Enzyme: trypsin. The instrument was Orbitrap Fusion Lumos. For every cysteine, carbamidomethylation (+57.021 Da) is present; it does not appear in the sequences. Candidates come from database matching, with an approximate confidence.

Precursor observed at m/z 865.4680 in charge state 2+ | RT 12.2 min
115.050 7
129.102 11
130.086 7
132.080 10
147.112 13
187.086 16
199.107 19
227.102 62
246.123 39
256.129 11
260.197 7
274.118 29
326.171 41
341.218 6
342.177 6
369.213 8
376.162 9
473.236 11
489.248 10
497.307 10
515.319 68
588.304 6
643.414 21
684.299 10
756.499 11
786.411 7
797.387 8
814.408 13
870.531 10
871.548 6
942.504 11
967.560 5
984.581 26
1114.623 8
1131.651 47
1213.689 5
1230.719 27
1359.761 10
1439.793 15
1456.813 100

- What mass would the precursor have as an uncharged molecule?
  1728.921 Da, where the mass equals 2 times (m/z − 1.00728).

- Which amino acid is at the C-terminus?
  Lysine, K.

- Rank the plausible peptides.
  {"SWPEVFNNLKPSALK": "secure"}

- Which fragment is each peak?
  129.102 y1-18; 130.086 y1-17; 147.112 y1; 199.107 int. PE-28; 227.102 int. PE; 246.123 a2; 256.129 int. PSA; 260.197 y2; 274.118 b2; 326.171 int. PEV; 342.177 int. NNL; 369.213 int. PSAL; 376.162 int. FNN; 473.236 int. PEVF; 489.248 int. FNNL; 497.307 y5-18; 515.319 y5; 643.414 y6; 756.499 y7; 967.560 y9-17; 984.581 y9; 1114.623 y10-17; 1131.651 y10; 1213.689 y11-17; 1230.719 y11; 1359.761 y12; 1439.793 y13-17; 1456.813 y13